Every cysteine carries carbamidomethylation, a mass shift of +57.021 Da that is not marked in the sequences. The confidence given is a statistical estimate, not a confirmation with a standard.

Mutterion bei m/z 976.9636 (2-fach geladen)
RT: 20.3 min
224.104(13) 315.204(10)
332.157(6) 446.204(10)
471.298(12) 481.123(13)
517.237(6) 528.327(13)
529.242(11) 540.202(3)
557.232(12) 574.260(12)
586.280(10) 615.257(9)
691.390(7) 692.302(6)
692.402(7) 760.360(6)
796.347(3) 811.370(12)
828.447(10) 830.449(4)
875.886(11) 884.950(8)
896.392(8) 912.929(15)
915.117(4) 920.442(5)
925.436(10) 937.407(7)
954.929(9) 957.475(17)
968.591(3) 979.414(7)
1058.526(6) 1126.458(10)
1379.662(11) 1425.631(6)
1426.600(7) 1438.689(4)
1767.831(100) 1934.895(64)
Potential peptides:
#1 NAPYAGGYTTEHYGRPAK (confident, 99%)
PTMs: none
Molecular formula: C87H125N25O27
Mass error: -2.6 ppm
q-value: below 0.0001
Taxon: Caulobacter vibrioides
Precursor neutral mass: 1951.913 Da
Residues the ladder does not order: N1-A2, P3-Y4, G7-T9, P16-K18
Assigned peaks:
224.104(13)(?) 315.204(10)(y3)
332.157(6)(int APY) 446.204(10)(b4)
471.298(12)(y4) 481.123(13)(?)
517.237(6)(b5) 528.327(13)(y5)
529.242(11)(?) 540.202(3)(?)
557.232(12)(b6-17) 574.260(12)(b6)
586.280(10)(?) 615.257(9)(?)
691.390(7)(y6) 692.302(6)(?)
692.402(7)(?) 760.360(6)(?)
796.347(3)(?) 811.370(12)(b15-17(2+))
828.447(10)(y7) 830.449(4)(?)
875.886(11)(?) 884.950(8)(?)
896.392(8)(?) 912.929(15)(?)
915.117(4)(?) 920.442(5)(?)
925.436(10)(?) 937.407(7)(?)
954.929(9)(?) 957.475(17)(y8)
968.591(3)(?) 979.414(7)(b10-17)
1058.526(6)(y9) 1126.458(10)(?)
1379.662(11)(y12) 1425.631(6)(b13)
1426.600(7)(?) 1438.689(4)(?)
1767.831(100)(y16) 1934.895(64)(?)

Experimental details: Organism of origin: Caulobacter vibrioides NA1000. Washed cell pellets lysed by pressure disruption with 0.01% SDS; FASP with DTT/iodoacetamide and overnight trypsin digestion; nanoElute C18 25 cm nano-LC coupled to timsTOF Pro, DDA-PASEF, Mascot search. Recorded for this sample: strain: NA1000; material: whole cells. The proteins were cleaved with trypsin. MS/MS acquired on timsTOF Pro.